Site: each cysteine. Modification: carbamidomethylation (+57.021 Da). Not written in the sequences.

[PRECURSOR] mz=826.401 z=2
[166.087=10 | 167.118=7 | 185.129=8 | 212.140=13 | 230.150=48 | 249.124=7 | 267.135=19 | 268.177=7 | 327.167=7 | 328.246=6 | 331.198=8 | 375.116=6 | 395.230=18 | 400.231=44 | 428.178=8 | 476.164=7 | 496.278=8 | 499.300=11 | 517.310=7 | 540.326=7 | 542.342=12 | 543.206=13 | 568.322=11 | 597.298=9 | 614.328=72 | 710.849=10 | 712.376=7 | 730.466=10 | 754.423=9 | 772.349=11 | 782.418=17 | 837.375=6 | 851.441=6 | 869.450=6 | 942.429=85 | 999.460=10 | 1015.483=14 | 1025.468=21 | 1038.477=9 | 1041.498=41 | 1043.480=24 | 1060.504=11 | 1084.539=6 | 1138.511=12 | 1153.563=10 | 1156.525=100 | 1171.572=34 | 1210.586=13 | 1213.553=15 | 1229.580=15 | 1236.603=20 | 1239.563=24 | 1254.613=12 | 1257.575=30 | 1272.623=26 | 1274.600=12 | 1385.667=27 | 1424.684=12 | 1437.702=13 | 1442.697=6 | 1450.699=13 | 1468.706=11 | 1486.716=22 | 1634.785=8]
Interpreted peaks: y(1) at 166.09, int. TK-H2O at 212.14, int. TK at 230.15, y(2)-H2O at 249.12, y(2) at 267.14, int. TKT at 331.20, int. SGDD at 375.12, y(3) at 395.23, int. DKR at 400.23, int. PASGD at 428.18, y(4) at 496.28, b(4) at 499.30, int. PASGDD at 543.21, b(5)-NH3 at 597.30, b(5) at 614.33, a(7) at 754.42, b(7) at 782.42, b(8)-H2O at 851.44, b(8) at 869.45, y(10) at 1038.48, b(10) at 1041.50, b(11)-H2O at 1138.51, b(11) at 1156.53, a(12) at 1229.58, b(12)-H2O at 1239.56, b(12) at 1257.58, b(13) at 1385.67, y(13) at 1437.70, b(14)-H2O at 1468.71, b(14) at 1486.72
Candidate: VDKRDPASGDDTKTF [secure]
Bond coverage: 10 of 14
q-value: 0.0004
Organism: Caenorhabditis elegans
Measured neutral mass: 1650.787 Da
Residues the ladder does not order: V1-D2, K3-R4, P6-A7, G9-D10

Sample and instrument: This one is from Caenorhabditis elegans. The sample: strain: syp-4::ha(ie29); gfp::cosa-1(meIs8); genotype: HA-tagged SYP-4, GFP-tagged COSA-1; material: meiotic nuclei from germline; time: young adult (48 hours after L1); medium: peptone-enriched nematode growth medium with E. coli OP50; treatment: bait: anti-HA antibody (SYP-4::HA); extract: anti-HA immunoprecipitation, in-gel digestion. Cleavage enzyme: chymotrypsin.